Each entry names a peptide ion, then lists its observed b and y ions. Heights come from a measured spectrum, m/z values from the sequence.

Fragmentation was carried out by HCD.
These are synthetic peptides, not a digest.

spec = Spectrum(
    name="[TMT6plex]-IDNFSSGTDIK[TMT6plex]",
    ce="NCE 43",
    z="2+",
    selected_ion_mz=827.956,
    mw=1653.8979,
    peakList=[(458.281, 100, "b2+"), (489.360, 79, "y2+"), (376.276, 72, "y1+"), (572.324, 40, "b3+"), (343.254, 36, "b1+"), (1166.553, 19, "b9+"), (719.393, 17, "b4+"), (762.456, 11, "y5+"), (604.387, 10, "y3+"), (806.425, 9, "b5+"), (849.488, 8, "y6+"), (936.520, 8, "y7+"), (893.457, 6, "b6+"), (950.478, 5, "b7+"), (705.434, 4, "y4+"), (1197.631, 4, "y9+")]
)

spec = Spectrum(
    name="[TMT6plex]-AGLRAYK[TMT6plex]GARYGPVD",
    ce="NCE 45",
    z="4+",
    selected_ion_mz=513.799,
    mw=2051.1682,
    peakList=[(358.229, 100, "b2+"), (471.313, 56, "b3+"), (314.211, 51, "b4++"), (449.615, 47, "b9+++"), (301.207, 35, "b1+"), (713.388, 35, "y11++"), (834.410, 33, "y8+"), (134.045, 28, "y1+"), (425.936, 26, "b8+++"), (596.338, 26, "y9++"), (330.166, 23, "y3+"), (677.869, 19, "y10++"), (406.929, 16, "b7+++"), (673.919, 14, "b9++"), (233.113, 9, "y2+"), (387.187, 7, "y4+"), (431.261, 7, "b6++"), (556.003, 7, "b11+++"), (607.361, 7, "b13+++")]
)

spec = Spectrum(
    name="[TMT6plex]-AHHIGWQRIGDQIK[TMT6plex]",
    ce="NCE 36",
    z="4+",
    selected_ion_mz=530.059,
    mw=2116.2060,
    peakList=[(715.409, 100, "y10++"), (438.266, 77, "b2+"), (288.166, 36, "b3++"), (771.951, 35, "y11++"), (376.276, 30, "y1+"), (575.325, 23, "b3+"), (617.418, 16, "y3+"), (301.207, 15, "b1+"), (686.899, 10, "y9++"), (489.360, 9, "y2+"), (344.708, 6, "b4++"), (560.656, 5, "y12+++"), (593.859, 5, "y8++"), (902.551, 5, "y6+"), (500.939, 4, "b11+++"), (750.905, 4, "b11++"), (789.467, 4, "y5+"), (814.934, 4, "b12++"), (373.219, 3, "b5++"), (606.343, 3, "y13+++"), (664.880, 3, "b9++"), (688.409, 3, "b4+"), (466.259, 2, "b6++"), (608.339, 2, "b8++"), (693.391, 2, "b10++"), (732.445, 2, "y4+"), (219.637, 1, "b2++"), (405.895, 1, "b8+++")]
)

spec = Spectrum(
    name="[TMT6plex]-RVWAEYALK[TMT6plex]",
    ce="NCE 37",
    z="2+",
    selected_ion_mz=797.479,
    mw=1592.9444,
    peakList=[(376.276, 100, "y1+"), (386.271, 59, "b1+"), (489.360, 39, "y2+"), (723.460, 37, "y4+"), (871.499, 33, "b5+"), (560.397, 26, "y3+"), (1109.619, 23, "y7+"), (1208.688, 22, "y8+"), (1218.683, 18, "b8+"), (923.540, 17, "y6+"), (852.503, 15, "y5+"), (1105.599, 15, "b7+"), (485.340, 11, "b2+"), (1034.562, 8, "b6+"), (671.419, 7, "b3+"), (742.456, 7, "b4+"), (436.253, 5, "b5++"), (517.785, 5, "b6++"), (553.303, 5, "b7++"), (609.845, 3, "b8++")]
)

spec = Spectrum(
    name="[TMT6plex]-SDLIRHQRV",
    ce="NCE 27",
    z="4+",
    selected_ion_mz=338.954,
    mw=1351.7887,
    peakList=[(432.229, 100, "b2+"), (404.749, 98, "y6++"), (348.207, 34, "y5++"), (317.202, 21, "b1+"), (461.291, 18, "y7++"), (402.246, 15, "y3+"), (307.863, 13, "y7+++"), (545.313, 12, "b3+"), (407.753, 9, "b5++"), (539.305, 7, "y4+"), (270.156, 6, "y4++"), (274.187, 3, "y2+"), (346.205, 3, "y8+++"), (476.282, 2, "b6++"), (518.804, 2, "y8++"), (540.312, 2, "b7++"), (658.397, 2, "b4+"), (317.857, 1, "b6+++")]
)